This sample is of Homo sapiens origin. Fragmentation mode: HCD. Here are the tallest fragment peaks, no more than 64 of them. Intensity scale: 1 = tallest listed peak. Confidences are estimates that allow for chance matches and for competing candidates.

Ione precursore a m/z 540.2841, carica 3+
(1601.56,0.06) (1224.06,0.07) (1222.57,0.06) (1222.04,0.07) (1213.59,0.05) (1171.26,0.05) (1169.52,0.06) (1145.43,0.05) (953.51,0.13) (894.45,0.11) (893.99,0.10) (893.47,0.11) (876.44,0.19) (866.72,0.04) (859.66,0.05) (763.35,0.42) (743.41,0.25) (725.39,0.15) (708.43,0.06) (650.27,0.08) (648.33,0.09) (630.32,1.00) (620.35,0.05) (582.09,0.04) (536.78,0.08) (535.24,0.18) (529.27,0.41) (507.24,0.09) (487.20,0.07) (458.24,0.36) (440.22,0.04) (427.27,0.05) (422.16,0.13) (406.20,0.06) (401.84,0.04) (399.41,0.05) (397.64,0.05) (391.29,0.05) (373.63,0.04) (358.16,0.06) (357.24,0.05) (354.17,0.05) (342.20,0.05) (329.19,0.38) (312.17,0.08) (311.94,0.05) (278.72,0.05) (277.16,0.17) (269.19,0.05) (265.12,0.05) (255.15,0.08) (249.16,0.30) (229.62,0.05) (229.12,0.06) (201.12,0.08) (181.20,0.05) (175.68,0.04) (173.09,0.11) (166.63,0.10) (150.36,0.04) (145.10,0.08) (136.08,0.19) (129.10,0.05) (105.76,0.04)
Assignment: IYEEIDILTAEGPR
Confidence: 99%
Modifications: none
Theoretical neutral mass: 1617.8250 Da
Precursor error: +3.4 ppm
Bonds covered: 10 of 13
Species: Homo sapiens
Precursor neutral mass: 1617.830 Da
Stretches of unproven order: I1-Y2, G12-R14
Marked peaks:
136.08,Imm-Y
145.10,TA-CO internal
173.09,TA internal
201.12,ID-CO internal
229.12,ID internal
249.16,a2
255.15,y2-NH3
277.16,b2
312.17,y3-NH3
329.19,y3
342.20,IDI internal
358.16,EID internal
406.20,b3
422.16,YEE internal
440.22,y4-H2O
458.24,y4
487.20,EEID internal
507.24,a4
529.27,y5
535.24,b4
630.32,y6
648.33,b5
725.39,y7-H2O
743.41,y7
763.35,b6
876.44,b7
953.51,y9-H2O